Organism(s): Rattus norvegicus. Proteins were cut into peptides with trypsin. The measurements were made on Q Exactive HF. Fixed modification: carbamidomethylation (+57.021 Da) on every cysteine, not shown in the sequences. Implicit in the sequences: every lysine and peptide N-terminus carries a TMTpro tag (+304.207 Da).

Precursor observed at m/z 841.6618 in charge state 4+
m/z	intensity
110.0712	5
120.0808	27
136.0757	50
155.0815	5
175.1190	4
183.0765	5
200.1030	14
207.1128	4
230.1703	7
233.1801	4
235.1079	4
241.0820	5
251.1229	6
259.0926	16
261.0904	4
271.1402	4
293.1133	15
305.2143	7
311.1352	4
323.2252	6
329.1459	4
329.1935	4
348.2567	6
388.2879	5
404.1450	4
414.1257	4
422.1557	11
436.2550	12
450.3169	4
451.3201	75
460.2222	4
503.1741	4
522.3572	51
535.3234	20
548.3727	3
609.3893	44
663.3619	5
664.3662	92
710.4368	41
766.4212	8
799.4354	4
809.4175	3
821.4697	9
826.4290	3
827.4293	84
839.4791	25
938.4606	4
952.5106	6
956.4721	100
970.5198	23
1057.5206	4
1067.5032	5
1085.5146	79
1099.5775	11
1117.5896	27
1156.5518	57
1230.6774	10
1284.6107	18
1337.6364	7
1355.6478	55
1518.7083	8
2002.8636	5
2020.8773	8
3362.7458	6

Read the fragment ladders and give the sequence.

Precursor neutral mass is 3362.618 Da (m/z 841.6618, charge state 4+).

In the y series, reading runs from the C-terminus and begins at water plus a proton (19.018):
y1 451.3201: +432.3023 = K(+304.21)
y2 522.3572: +71.0371 = A
y3 609.3893: +87.0321 = S
y4 710.4368: +101.0475 = T
y5 839.4791: +129.0423 = E
y6 970.5198: +131.0407 = M
y7 1117.5896: +147.0698 = F
y8 1230.6774: +113.0878 = L/I
Spacing between the final y ion and MH+: 2132.95 = unidentified residues

b series | from N-terminus | start H+ (1.007):
b1 436.2550: +435.2477 = M with the terminal +304.21
b2 535.3234: +99.0684 = V
b3 664.3662: +129.0428 = E
b4 827.4293: +163.0631 = Y
b5 956.4721: +129.0428 = E
b6 1085.5146: +129.0425 = E
b7 1156.5518: +71.0372 = A
b8 1284.6107: +128.0589 = Q
b9 1355.6478: +71.0371 = A
b10 1518.7083: +163.0605 = Y
b? 2020.8773: +502.1690 = unidentified residues

The complement of y 1230.6774 lies 113.08 from b 2020.8773: L/I

What the steps support is MVEYEEAQAY[gap 502.1690]LLFMETSAK; they leave the rest open. Leu and Ile weigh the same, so both are written L.

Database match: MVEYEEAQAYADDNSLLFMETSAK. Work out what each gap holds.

502.1690 = ADDNS (calculated 502.166)
The whole peptide comes to 3362.618 Da, against 3362.618 measured.

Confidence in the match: confident
Fragment assignments: 120.0808 Imm-F | 136.0757 Imm-Y | 200.1030 internal-AQ | 207.1128 internal-AY-CO | 235.1079 internal-AY | 241.0820 internal-EE-H2O | 259.0926 internal-EE | 261.0904 internal-ME | 271.1402 internal-AQA | 293.1133 internal-EY | 305.2143 intact tag | 311.1352 internal-EAQ-H2O | 329.1459 internal-EAQ | 404.1450 internal-EYE-H2O | 422.1557 internal-EYE | 436.2550 b1 | 451.3201 y1 | 522.3572 y2 | 535.3234 b2 | 609.3893 y3 | 664.3662 b3 | 710.4368 y4 | 799.4354 a4 | 809.4175 b4-H2O | 821.4697 y5-H2O | 827.4293 b4 | 839.4791 y5 | 938.4606 b5-H2O | 952.5106 y6-H2O | 956.4721 b5 | 970.5198 y6 | 1057.5206 a6 | 1067.5032 b6-H2O | 1085.5146 b6 | 1099.5775 y7-H2O | 1117.5896 y7 | 1156.5518 b7 | 1230.6774 y8 | 1284.6107 b8 | 1337.6364 b9-H2O | 1355.6478 b9 | 1518.7083 b10 | 2002.8636 b15-H2O | 2020.8773 b15